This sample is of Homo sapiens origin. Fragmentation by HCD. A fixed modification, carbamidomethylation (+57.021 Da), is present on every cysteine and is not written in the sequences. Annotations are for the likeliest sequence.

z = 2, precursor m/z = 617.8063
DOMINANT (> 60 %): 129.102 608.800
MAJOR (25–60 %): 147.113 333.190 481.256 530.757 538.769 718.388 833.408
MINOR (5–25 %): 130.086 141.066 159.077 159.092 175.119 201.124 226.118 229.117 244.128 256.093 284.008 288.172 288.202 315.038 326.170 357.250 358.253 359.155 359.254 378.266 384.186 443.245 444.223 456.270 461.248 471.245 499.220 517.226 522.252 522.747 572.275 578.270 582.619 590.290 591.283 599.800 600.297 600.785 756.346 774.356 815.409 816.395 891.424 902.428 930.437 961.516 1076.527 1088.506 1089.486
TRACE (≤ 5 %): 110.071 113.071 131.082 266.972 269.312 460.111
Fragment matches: precursor-H2O²⁺ 608.800, y1-H2O 129.102, y2 333.190, y6 833.408, y1 147.113, y8²⁺ 538.769, y5 718.388, y7²⁺ 481.256, b5 517.226, b8 902.428, y1-NH3 130.086, b9 1088.506, internal DK 244.128, b7-H2O 756.346, W immonium 159.092, y8 1076.527, y7 961.516, y3-NH3 444.223, y4 590.290, b3-H2O 256.093, y6-H2O 815.409, b7 774.356, y4-H2O 572.275, y6-NH3 816.395, b5-H2O 499.220, y3 461.248, internal DKD 359.155, b2-H2O 141.066, b4-H2O 384.186, b2 159.077, a2 131.082
Suggested sequence: GTDKDKEQWK, 99%
Modified residues: none
Chemical formula: C53H83N15O19
Calculated monoisotopic mass: 1233.5990 Da
Precursor error: -0.7 ppm
Explained intensity: 70%
From protein: L-lactate dehydrogenase A chain (LDHA, P00338)
Neutral mass: 1233.598 Da